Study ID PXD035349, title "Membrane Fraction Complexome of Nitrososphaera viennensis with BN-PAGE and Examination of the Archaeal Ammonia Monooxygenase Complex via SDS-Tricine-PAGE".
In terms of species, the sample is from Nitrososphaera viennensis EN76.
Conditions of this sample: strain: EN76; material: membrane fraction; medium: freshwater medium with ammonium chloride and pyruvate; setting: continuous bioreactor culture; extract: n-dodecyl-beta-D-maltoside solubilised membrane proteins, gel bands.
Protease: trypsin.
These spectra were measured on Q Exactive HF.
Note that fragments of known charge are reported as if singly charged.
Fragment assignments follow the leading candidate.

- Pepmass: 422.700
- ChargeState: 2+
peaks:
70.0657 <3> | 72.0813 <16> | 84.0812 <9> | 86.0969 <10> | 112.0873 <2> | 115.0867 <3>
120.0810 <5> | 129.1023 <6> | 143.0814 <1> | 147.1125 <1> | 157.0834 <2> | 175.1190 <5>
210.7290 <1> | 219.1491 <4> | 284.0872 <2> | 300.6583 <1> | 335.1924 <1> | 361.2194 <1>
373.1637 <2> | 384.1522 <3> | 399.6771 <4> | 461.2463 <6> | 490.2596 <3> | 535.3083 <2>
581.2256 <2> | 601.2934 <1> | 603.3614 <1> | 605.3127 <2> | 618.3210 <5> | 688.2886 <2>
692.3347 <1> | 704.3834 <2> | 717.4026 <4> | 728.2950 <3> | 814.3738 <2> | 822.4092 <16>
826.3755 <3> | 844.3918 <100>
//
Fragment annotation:
* 175.12 = y1
* 461.25 = y5
* 373.16 = y7++
* 384.15 = b3
* 581.23 = y6-NH3
* 728.30 = y7-NH3
* 219.15 = a2
* 844.39 = prec
* 72.08 = imm(V)
* 112.09 = imm(R-NH3)
* 120.08 = imm(F)
Putative peptide: VFDSAAGR + a sodium ion in place of a proton (+21.982 Da) (site open) (40%); alternatively none of these (60%)
Measured neutral mass: 843.385 Da